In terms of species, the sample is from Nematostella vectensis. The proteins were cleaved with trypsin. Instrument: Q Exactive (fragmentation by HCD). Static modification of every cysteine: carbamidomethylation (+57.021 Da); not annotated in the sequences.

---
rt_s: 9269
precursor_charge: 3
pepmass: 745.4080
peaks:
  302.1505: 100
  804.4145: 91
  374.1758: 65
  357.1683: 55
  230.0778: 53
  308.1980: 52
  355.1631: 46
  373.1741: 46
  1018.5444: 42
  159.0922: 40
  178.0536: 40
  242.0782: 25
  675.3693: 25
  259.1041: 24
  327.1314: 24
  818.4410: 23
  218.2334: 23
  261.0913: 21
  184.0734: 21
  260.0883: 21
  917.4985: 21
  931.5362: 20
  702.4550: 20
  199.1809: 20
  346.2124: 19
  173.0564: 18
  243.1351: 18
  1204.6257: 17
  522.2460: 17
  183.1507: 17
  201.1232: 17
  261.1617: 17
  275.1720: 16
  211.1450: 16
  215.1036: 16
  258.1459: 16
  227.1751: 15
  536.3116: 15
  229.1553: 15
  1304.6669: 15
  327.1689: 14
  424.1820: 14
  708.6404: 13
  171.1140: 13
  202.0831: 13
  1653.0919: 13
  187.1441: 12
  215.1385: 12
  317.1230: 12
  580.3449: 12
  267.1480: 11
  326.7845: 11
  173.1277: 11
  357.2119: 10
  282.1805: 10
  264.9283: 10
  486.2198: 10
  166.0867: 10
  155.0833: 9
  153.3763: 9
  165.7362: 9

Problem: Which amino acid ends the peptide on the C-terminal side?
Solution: It is lysine (K).

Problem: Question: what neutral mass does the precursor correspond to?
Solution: Neutral mass = 3 × (m/z − 1.00728) = 2233.202 Da.

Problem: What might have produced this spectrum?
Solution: {"NDPPIPLAIVDATIESELAQK": 0.99}

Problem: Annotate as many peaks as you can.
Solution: {"a2": 202.08, "b2": 230.08, "y2-NH3": 258.15, "y2": 275.17, "internal PLA": 282.18, "internal PPI": 308.20, "b3": 327.13, "y3": 346.21, "b4": 424.18, "y6": 675.37, "y7": 804.41, "b8": 818.44, "y8": 917.50, "b9": 931.54, "y9": 1018.54}

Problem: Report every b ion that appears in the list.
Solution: b2, b3, b4, b8 and b9.

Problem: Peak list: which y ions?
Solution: y2, y3, y6, y7, y8 and y9.

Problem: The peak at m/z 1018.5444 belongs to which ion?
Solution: m/z 1018.5444 corresponds to y9, i.e. the last 9 residues (TIESELAQK), charge 1+.

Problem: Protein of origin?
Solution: Protein disulfide-isomerase (NEMVEDRAFT_v1g193399, A7STM8), residues 225 to 245.